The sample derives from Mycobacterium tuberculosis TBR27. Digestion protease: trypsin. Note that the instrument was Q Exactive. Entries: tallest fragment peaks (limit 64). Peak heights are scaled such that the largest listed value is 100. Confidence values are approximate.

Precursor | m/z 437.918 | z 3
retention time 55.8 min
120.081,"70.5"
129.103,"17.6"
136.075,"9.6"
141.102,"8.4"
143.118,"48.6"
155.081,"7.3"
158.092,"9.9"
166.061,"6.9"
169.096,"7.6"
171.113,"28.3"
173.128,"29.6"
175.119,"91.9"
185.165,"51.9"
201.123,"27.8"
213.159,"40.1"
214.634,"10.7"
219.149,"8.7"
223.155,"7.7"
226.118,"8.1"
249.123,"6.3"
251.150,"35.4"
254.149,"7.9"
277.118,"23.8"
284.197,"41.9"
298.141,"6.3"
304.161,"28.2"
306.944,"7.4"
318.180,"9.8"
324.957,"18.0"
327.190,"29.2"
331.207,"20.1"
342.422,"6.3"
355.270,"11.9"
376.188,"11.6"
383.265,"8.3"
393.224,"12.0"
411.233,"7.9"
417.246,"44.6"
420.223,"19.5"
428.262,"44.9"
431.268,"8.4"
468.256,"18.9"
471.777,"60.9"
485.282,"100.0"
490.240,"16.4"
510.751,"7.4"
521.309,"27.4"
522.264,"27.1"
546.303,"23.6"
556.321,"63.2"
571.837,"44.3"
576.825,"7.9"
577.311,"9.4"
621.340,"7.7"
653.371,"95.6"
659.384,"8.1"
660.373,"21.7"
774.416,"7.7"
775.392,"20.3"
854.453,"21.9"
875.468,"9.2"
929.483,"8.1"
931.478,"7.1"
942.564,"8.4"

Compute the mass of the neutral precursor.
1310.732 Da, where the mass equals 3 times (m/z − 1.00728).

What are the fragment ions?
F immonium	120.081
int. PA-CO	141.102
int. AV-CO	143.118
int. GP	155.081
y1-NH3	158.092
int. PA	169.096
int. AV	171.113
y1	175.119
a2	185.165
b2	213.159
y4^2	214.634
int. PAG	226.118
int. FE-CO	249.123
int. PGV	254.149
int. FE	277.118
b3	284.197
int. EPA	298.141
int. AVF	318.180
y7^2	327.190
y3	331.207
a4	355.270
int. VFE	376.188
b4	383.265
y4-NH3	411.233
y4	428.262
int. LAVF	431.268
y5-NH3	468.256
y5	485.282
y6	556.321
y7	653.371
b6	659.384
y9	929.483

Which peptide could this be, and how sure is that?
VLAVFEPAGPGVR
Conf.: 99%
Other contenders: nothing close